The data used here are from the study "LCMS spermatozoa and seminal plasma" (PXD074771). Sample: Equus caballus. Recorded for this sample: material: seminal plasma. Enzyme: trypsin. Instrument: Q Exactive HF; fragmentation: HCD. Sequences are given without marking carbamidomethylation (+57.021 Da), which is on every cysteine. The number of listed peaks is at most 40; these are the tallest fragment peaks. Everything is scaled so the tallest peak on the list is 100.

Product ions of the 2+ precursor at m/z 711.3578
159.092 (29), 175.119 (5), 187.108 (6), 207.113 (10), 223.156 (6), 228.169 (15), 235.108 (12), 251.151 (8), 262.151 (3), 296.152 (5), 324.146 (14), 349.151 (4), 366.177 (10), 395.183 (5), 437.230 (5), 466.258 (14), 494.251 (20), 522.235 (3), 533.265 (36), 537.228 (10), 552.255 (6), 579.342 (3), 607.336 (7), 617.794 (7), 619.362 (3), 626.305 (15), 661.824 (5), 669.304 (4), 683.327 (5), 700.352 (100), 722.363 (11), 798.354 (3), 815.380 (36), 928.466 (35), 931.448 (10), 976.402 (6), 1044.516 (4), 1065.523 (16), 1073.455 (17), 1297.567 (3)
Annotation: 175.119 y1; 262.151 y2; 700.352 y6; 815.380 y7; 928.466 y8; 1065.523 y9; 533.265 y9++; 626.305 y10++; 661.824 y11++; 494.251 b4; 607.336 b5; 722.363 b6; 683.327 y6-NH3; 798.354 y7-NH3; 617.794 y10-NH3++; 466.258 a4; 579.342 a5; 223.156 int HI-CO; 251.151 int HI; 296.152 int WH-CO; 324.146 int WH; 366.177 int HID; 395.183 int AWH; 437.230 int WHI; 552.255 int WHID; 159.092 W immonium
Match: VAWHIDPFGHSR
ID confidence: secure
Explained intensity: 79% | Cleavages seen: 8 of 11